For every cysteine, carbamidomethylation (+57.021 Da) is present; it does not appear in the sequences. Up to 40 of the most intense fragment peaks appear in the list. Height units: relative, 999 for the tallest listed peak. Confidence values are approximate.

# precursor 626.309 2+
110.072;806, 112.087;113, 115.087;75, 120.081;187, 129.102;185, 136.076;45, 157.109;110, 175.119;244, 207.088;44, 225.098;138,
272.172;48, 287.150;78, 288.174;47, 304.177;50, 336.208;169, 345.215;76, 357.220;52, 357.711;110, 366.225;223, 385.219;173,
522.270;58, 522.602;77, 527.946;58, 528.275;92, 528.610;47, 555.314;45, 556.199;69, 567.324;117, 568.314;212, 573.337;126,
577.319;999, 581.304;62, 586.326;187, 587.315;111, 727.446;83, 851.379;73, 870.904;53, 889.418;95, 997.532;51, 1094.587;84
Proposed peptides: unassigned
Neutral mass: 1250.603 Da

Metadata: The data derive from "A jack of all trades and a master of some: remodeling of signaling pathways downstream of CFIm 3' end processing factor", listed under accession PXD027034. The sample under study is from Homo sapiens. Acquisition was done on Q Exactive HF.